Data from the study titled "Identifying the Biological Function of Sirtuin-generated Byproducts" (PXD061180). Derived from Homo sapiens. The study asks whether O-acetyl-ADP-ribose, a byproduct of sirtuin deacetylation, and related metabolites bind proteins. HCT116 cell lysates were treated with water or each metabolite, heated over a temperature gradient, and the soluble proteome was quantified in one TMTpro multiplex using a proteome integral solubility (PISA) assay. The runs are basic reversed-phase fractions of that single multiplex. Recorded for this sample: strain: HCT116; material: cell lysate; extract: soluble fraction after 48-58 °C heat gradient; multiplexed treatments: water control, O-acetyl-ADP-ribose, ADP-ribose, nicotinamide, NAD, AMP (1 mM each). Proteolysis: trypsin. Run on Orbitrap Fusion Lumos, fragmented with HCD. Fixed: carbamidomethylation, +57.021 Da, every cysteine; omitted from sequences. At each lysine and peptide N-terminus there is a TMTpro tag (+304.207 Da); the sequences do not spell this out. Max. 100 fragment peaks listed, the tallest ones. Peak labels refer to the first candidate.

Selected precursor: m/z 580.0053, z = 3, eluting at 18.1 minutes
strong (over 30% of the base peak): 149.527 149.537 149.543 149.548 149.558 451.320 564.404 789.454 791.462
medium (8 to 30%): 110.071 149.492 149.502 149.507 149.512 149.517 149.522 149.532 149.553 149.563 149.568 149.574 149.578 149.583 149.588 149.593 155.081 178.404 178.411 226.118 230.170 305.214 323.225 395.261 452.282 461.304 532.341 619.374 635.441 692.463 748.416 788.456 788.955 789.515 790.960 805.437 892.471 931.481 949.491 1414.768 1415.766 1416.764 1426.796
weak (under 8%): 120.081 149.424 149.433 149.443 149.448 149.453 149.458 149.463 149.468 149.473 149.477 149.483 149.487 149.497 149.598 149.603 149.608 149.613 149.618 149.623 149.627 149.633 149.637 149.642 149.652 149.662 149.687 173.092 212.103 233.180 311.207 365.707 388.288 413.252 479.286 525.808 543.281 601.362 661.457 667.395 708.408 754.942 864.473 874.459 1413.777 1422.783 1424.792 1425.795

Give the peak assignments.
212.103 (int(GPG)); 226.118 (int(PGA)); 305.214 (whole tag); 395.261 (y5 2+); 451.320 (y1); 461.304 (b2); 532.341 (b3); 564.404 (y2); 601.362 (b4-H2O); 619.374 (b4); 635.441 (y3); 692.463 (y4); 748.416 (b5); 789.515 (y5); 805.437 (b6); 864.473 (a7); 874.459 (b7-H2O); 892.471 (b7); 931.481 (b8-H2O); 949.491 (b8)

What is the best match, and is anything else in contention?
GVASEGSGPGAIK [99%]

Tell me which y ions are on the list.
y1, y2, y3, y4 and y5.

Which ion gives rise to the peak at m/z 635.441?
mz=635.441; ion=y3; description=the last 3 residues (AIK), charge 1+